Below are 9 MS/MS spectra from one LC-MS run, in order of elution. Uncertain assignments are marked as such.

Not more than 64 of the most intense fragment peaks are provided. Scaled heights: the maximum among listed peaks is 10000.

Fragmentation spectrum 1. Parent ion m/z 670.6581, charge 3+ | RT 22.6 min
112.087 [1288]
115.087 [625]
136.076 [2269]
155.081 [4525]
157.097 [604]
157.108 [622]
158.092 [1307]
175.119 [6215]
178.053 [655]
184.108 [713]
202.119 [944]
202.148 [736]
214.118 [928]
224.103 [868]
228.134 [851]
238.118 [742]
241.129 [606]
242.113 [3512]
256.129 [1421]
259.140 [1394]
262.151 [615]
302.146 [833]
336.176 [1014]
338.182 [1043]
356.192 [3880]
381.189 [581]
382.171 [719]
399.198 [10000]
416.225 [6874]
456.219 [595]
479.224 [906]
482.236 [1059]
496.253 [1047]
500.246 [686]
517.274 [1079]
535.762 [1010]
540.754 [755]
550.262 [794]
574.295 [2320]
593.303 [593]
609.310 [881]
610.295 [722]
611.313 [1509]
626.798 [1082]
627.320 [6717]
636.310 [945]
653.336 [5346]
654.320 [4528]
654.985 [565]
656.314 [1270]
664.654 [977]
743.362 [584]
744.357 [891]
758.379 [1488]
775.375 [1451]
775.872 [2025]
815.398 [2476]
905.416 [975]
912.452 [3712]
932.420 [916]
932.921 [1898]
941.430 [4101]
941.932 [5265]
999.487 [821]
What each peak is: none made
Candidate peptides: no reliable match

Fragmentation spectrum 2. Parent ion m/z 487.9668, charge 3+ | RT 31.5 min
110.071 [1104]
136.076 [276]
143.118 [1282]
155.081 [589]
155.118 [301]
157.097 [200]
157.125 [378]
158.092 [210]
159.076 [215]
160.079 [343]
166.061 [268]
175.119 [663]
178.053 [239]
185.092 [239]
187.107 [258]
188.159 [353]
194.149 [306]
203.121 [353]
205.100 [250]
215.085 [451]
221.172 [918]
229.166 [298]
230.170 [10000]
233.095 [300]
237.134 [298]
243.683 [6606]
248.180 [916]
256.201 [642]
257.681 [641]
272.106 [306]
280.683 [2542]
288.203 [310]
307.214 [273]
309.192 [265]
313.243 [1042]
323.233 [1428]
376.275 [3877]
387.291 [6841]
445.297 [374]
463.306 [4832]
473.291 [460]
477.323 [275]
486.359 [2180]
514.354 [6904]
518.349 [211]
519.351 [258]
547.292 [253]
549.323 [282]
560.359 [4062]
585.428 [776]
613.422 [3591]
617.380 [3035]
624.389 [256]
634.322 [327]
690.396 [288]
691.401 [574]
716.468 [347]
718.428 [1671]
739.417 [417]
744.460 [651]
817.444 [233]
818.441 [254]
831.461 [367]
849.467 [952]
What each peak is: y1 +K(tmt) = 376.275, y2 +S = 463.306, y3 +P = 560.359, y3++ = 280.683, y4 +G = 617.380, y4++ = 309.192, b2 +(tmt)-EK(tmt) = 716.468, y2-H2O = 445.297, tag ion = 230.170
Candidate peptides:
- (tmt)-EK(tmt)EGPSK(tmt) (fair, 80%)

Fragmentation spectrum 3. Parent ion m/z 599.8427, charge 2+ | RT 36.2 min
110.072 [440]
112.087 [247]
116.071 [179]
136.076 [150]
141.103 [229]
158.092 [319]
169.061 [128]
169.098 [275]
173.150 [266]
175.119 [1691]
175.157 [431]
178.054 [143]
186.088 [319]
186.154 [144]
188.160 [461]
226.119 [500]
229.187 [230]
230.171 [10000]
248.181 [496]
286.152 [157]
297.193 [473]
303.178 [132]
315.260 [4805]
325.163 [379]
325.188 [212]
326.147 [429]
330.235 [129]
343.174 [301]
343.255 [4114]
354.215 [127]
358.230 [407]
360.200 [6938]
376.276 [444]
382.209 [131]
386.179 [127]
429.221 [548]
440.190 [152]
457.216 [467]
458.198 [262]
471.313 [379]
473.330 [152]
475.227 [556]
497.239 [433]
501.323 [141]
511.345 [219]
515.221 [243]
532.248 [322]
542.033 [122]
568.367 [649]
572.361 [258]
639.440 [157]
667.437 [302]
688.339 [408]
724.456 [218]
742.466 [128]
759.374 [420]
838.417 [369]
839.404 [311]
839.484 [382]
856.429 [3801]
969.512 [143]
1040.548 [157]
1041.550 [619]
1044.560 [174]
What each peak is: y1 +R = 175.119, y2 +Q = 303.178, y3 +G = 360.200, y7 = 688.339, y9 +AP = 856.429, b1 +(tmt)-L = 343.255, b3 +AP = 511.345, b4 +G = 568.367, b7 +SSP = 839.484, y1-NH3 = 158.092, y2-NH3 = 286.152, y3-NH3 = 343.174, y9-H2O = 838.417, y9-NH3 = 839.404, a1 = 315.260, int(AP-CO) = 141.103, int(AP) = 169.098, int(GQ) = 186.088, int(APG) = 226.119, Imm-R-NH3 = 112.087, tag ion = 230.171
Candidate peptides:
- (tmt)-LAPGSSPGQR (tentative, 50%)
- (tmt)-LPAGSSPGQR (speculative, 20%)
The peaks leave doubt about the order of one residue pair.

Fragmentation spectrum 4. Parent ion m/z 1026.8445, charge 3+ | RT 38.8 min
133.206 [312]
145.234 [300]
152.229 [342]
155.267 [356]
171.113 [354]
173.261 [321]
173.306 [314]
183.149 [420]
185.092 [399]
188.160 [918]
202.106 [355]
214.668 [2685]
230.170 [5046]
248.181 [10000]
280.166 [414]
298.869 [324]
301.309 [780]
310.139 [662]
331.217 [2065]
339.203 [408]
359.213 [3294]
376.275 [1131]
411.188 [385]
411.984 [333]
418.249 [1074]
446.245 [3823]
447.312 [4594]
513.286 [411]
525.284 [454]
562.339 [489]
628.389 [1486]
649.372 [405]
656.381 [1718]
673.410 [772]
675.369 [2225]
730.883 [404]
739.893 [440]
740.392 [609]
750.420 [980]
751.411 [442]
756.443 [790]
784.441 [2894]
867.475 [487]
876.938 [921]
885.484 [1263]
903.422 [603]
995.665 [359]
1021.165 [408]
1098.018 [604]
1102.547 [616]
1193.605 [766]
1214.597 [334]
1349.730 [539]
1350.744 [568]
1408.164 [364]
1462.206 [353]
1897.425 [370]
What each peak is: none made
Candidate peptides: unknown

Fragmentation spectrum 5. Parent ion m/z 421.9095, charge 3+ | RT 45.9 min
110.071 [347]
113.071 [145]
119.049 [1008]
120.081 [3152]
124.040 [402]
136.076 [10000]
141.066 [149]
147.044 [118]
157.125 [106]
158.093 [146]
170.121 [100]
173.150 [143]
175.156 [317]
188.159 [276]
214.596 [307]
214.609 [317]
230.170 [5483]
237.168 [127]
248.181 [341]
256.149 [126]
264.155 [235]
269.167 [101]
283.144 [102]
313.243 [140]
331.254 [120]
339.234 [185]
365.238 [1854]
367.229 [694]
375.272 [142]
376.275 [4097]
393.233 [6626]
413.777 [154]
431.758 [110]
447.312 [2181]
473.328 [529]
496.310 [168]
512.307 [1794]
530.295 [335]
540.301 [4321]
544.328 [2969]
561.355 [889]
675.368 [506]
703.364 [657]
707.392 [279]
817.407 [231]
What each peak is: none made
Candidate peptides: no confident match

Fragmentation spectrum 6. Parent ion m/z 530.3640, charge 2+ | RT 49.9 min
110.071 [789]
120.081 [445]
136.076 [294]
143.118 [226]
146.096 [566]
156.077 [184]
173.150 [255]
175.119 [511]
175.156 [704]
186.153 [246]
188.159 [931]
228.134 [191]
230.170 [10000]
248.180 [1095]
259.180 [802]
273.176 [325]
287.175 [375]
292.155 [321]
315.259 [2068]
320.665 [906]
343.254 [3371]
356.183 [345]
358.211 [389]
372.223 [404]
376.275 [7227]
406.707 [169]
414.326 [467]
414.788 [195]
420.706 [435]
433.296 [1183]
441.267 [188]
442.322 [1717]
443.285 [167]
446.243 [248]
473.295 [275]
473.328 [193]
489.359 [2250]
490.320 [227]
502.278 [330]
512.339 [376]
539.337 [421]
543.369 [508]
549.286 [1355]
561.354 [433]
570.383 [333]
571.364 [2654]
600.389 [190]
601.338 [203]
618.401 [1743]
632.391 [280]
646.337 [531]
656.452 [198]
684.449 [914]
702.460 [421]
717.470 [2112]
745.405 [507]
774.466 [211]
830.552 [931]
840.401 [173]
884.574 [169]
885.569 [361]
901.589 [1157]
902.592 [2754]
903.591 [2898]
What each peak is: none made
Candidate peptides: no peptide assigned

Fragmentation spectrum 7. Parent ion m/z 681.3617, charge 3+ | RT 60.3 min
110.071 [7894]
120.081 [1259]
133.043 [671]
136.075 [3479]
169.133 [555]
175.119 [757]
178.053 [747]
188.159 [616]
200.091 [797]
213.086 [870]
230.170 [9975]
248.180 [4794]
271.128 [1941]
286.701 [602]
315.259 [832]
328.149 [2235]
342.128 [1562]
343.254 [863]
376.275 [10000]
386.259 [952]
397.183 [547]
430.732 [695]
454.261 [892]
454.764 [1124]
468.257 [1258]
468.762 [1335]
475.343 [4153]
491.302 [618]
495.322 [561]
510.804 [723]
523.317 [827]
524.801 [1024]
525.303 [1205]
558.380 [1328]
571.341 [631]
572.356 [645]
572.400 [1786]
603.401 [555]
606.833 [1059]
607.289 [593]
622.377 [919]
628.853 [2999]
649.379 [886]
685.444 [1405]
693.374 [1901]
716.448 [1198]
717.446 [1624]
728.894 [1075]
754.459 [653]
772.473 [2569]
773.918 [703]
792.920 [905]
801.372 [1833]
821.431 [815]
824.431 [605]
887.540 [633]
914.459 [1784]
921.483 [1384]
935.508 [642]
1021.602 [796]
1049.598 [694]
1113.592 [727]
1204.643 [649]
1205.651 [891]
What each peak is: none made
Candidate peptides: unassigned

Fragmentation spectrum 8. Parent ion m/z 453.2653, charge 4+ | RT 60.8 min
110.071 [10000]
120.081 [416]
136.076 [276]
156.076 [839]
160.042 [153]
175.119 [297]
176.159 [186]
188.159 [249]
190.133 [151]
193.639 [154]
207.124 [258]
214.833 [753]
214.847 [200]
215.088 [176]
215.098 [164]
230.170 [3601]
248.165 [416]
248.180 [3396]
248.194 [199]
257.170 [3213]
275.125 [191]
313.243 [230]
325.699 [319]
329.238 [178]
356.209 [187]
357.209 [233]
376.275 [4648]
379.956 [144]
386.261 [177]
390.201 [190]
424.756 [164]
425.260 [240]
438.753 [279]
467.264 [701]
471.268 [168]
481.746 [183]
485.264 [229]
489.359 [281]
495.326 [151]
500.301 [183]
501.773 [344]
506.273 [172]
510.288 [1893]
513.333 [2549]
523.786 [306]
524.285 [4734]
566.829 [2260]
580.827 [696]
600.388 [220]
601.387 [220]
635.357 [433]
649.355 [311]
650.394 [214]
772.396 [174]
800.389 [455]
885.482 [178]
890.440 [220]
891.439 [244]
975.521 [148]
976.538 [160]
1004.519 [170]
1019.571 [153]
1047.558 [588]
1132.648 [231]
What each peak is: y1 +K(tmt) = 376.275, y2 +H = 513.333, y2++ = 257.170, y3 +H = 650.394, y3++ = 325.699, b4 = 600.388, b10++ = 649.355, y2-H2O = 495.326, int(HH) = 275.125, Imm-H = 110.071, Imm-F = 120.081, tag ion = 230.170
Candidate peptides:
- (tmt)-LGSILNEFGHHK(tmt) (speculative, 30%)

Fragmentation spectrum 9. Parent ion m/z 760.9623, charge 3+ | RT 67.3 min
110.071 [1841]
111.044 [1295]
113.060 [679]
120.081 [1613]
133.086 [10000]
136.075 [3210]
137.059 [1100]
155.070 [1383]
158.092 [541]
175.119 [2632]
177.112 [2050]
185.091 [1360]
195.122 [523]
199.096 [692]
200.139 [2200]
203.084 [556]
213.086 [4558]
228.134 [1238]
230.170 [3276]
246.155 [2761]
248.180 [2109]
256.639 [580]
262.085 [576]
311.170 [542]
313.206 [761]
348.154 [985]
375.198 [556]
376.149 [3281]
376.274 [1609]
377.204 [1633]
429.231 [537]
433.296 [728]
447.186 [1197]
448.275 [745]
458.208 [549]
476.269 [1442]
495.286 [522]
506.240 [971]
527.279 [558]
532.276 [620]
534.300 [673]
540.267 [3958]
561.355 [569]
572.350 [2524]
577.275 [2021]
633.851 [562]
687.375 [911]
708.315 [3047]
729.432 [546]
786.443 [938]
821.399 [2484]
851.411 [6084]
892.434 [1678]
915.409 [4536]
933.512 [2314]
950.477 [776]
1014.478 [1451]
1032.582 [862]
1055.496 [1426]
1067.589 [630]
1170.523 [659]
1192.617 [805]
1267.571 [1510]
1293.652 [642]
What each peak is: none made
Candidate peptides: no confident match

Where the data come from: Digestion of the proteins employed trypsin.